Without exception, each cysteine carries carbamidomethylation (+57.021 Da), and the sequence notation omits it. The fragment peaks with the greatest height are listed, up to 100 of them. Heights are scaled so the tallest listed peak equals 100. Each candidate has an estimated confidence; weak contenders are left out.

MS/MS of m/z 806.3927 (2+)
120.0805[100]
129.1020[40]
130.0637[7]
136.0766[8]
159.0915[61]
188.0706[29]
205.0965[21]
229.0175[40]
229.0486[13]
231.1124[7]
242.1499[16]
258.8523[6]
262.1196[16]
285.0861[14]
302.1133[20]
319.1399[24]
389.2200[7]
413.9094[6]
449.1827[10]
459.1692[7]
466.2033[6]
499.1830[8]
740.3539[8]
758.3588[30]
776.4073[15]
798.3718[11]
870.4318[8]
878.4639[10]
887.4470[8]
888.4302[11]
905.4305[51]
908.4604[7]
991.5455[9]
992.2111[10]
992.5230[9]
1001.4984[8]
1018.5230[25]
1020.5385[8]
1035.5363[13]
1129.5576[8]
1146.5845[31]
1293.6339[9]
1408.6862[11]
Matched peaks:
m/z 205.0965: y1 +W
m/z 319.1399: y2 +N
m/z 466.2033: y3 +F
m/z 758.3588: b7
m/z 905.4305: b8 +F
m/z 1018.5230: b9 +L
m/z 1146.5845: b10 +Q
m/z 1293.6339: b11 +F
m/z 302.1133: y2-NH3
m/z 449.1827: y3-NH3
m/z 740.3539: b7-H2O
m/z 1001.4984: b9-NH3
m/z 1129.5576: b10-NH3
m/z 242.1499: int(LQ)
m/z 262.1196: int(FN)
m/z 120.0805: imm. F
m/z 159.0915: imm. W
Top hit: KLDENSAFLQFNW
Estimated confidence: 99%
Runners-up: none in contention
PTMs: none | Elemental formula: C75H106N18O22 | Theoretical neutral mass: 1610.7729 Da | Precursor mass error: -1.3 ppm | Bond coverage: 6 of 12 | Observed mass: 1610.771 Da | Order not fixed by the main ion series: K1-A7

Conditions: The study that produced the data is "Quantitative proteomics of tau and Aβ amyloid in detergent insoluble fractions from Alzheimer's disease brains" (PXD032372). The material is from Homo sapiens. Conditions of this sample: material: frontal cortex; clinical group: Alzheimer's disease. Proteolytic enzyme: Lys-N. MS/MS on Orbitrap Eclipse, fragmentation by HCD.